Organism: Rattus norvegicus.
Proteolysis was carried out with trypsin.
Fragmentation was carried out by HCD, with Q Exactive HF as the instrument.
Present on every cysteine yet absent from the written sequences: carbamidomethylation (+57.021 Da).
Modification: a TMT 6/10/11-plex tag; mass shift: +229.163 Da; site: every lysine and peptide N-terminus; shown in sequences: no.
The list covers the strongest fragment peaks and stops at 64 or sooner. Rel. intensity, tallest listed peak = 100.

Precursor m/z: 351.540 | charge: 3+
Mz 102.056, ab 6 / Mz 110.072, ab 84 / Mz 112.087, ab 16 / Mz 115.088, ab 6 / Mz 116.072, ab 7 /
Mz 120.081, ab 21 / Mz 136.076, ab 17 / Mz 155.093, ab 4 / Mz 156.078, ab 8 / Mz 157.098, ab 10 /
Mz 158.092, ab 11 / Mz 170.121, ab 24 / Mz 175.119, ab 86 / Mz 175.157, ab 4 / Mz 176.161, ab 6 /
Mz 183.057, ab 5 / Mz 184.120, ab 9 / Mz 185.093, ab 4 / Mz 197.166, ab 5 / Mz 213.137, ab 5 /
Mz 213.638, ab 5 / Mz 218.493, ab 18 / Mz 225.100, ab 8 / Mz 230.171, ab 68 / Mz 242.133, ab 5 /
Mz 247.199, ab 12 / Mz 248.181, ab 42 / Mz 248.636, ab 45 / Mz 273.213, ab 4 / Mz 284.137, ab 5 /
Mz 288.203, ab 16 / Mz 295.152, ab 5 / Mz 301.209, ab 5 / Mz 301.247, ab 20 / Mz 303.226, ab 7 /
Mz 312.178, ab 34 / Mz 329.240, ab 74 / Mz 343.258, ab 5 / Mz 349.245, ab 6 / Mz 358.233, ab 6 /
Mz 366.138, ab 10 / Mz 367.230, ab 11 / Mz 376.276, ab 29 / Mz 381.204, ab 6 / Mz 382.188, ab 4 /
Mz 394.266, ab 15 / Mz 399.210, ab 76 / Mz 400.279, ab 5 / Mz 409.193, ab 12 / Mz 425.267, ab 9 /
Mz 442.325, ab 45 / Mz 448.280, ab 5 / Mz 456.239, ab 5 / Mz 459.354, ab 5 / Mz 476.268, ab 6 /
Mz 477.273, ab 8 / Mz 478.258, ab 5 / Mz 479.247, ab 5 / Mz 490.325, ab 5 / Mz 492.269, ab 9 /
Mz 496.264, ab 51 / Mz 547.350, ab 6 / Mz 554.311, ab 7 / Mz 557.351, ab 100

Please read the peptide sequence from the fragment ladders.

Precursor m/z = 351.540, charge = 3+, neutral mass = 1051.598 Da.

y ions in order from the C-terminus, measured from water plus a proton (19.018):
y1 175.119: +156.101 = R
y2 312.178: +137.059 = H
y3 399.210: +87.032 = S
y4 496.264: +97.054 = P
Difference between MH+ and the last y ion: 556.34 = an open gap

b series, N-terminal end first, starting from the mass of a proton (1.007):
b1 329.240: +328.233 = V with the terminal +229.16
b2 442.325: +113.085 = L/I
b3 557.351: +115.026 = D

It matches VLDPSHR, which is 1051.598 Da by calculation. Note that the steps do not separate L from I.

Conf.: confident
Fragment matches: 175.12 (y1 +R); 312.18 (y2 +H); 399.21 (y3 +S); 496.26 (y4 +P); 248.64 (y4^2); 329.24 (b1 +V); 442.33 (b2 +L); 557.35 (b3 +D); 158.09 (y1-NH3); 295.15 (y2-NH3); 381.20 (y3-H2O); 382.19 (y3-NH3); 478.26 (y4-H2O); 301.25 (a1); 157.10 (internal PS-CO); 185.09 (internal PS); 225.10 (internal SH); 110.07 (imm H); 112.09 (imm R-NH3); 230.17 (whole tag)